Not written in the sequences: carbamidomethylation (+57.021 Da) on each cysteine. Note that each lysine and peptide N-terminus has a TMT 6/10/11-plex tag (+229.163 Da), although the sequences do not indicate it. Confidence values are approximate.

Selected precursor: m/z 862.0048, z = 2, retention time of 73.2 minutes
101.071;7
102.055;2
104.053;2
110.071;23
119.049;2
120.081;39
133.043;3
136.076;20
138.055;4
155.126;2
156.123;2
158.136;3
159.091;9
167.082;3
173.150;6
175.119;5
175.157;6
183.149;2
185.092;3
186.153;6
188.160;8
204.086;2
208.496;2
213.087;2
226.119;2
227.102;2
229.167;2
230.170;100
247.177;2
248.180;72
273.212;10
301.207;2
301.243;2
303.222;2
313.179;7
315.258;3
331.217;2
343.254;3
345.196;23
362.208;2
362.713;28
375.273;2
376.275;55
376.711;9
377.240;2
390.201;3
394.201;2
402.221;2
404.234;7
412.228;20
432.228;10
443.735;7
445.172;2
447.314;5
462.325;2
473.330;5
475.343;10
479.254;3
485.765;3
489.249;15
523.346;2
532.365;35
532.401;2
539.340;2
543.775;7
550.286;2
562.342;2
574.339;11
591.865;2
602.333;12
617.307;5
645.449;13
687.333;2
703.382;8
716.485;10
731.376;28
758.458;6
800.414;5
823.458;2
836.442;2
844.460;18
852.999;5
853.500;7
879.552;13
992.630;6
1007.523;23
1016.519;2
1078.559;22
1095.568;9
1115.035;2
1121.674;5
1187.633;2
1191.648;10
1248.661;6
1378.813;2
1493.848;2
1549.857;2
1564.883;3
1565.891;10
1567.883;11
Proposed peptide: DSGIELYAIGVK (confidence 0.99)
Precursor error: -1.1 ppm
Share of listed intensity explained: 53%
Bond coverage: 11 of 11
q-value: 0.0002
Measured neutral mass: 1721.995 Da
Marked peaks:
376.275: y1
475.343: y2
532.365: y3
645.449: y4
716.485: y5
879.552: y6
992.630: y7
1121.674: y8
1378.813: y11
345.196: b1
432.228: b2
489.249: b3
602.333: b4
731.376: b5
844.460: b6
1007.523: b7
1078.559: b8
1191.648: b9
1248.661: b10
404.234: a2
574.339: a4
703.382: a5
852.999: parent-H2O^2
102.055: E immonium
136.076: Y immonium
230.170: whole tag
853.500: parent-H2O^2 M+1

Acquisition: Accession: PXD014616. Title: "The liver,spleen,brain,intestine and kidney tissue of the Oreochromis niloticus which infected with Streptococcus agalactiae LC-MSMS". The biological source of the sample is Oreochromis niloticus niloticus. Experimental condition: fraction: 10. The peptides result from digestion with trypsin. Measured on Q Exactive (HCD).